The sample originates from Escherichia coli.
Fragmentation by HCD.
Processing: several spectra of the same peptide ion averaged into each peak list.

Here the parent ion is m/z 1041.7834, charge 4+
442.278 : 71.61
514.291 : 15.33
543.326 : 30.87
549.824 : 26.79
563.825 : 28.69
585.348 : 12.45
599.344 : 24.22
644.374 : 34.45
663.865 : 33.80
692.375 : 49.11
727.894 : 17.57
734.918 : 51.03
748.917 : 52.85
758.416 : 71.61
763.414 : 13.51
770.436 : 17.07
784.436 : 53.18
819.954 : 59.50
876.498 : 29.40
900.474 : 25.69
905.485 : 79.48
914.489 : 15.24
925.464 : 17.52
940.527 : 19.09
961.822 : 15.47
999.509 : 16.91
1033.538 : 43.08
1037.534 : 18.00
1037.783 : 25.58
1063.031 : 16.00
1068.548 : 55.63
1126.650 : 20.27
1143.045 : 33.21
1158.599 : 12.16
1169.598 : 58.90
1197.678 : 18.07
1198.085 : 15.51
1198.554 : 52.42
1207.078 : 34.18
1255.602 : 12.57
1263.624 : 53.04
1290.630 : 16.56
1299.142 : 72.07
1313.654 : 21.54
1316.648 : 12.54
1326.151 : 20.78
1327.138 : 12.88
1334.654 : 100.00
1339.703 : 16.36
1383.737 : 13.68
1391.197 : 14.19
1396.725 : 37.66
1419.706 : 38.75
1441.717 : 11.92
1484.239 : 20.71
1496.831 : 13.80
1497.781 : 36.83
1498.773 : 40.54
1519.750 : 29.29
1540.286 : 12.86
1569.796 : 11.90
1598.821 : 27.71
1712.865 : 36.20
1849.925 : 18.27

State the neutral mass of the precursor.
The calculation (m/z − 1.00728) × 4 returns 4163.104 Da.

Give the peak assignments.
* 442.28 = y4+
* 514.29 = b8++
* 543.33 = y5+
* 563.83 = b9++
* 599.34 = b10++
* 644.37 = y6+
* 663.87 = b11++
* 692.38 = b12++
* 748.92 = b13++
* 758.42 = y7+
* 784.44 = b14++
* 819.95 = b15++
* 876.50 = b16++
* 905.49 = y8+
* 914.49 = b7+
* 925.46 = y17++
* 940.53 = b17++
* 1037.53 = precursor-NH3++++
* 1037.78 = precursor-NH3++++ isotope
* 1063.03 = y20++
* 1068.55 = y9+
* 1126.65 = b9+
* 1143.05 = y21++
* 1169.60 = y10+
* 1197.68 = b10+
* 1198.55 = y22-NH3++
* 1207.08 = y22++
* 1263.62 = y23++
* 1290.63 = y24-NH3++
* 1299.14 = y24++
* 1326.15 = y25-NH3++
* 1334.65 = y25++
* 1339.70 = y12+
* 1383.74 = b12+
* 1391.20 = y26++
* 1396.73 = y13+
* 1419.71 = y27++
* 1441.72 = b27++
* 1484.24 = y28++
* 1496.83 = b13+
* 1497.78 = y14+
* 1498.77 = y14+ isotope
* 1519.75 = y29++
* 1540.29 = b29-NH3++
* 1598.82 = y15+
* 1712.87 = y16+
* 1849.93 = y17+

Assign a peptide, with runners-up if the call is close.
LIDC[+57.0215]RKQLVAEGIAAIQC[+57.0215]GAFHNTTGGLTYFNTTPLGR - 99%

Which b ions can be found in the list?
b7, b8, b9, b10, b11, b12, b13, b14, b15, b16, b17 and b27.

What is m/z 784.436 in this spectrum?
Peak m/z 784.436 -> b14++: the first 14 residues (LIDCRKQLVAEGIA), charge 2+.

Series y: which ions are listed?
y4, y5, y6, y7, y8, y9, y10, y12, y13, y14, y15, y16, y17, y20, y21, y22, y23, y24, y25, y26, y27, y28 and y29.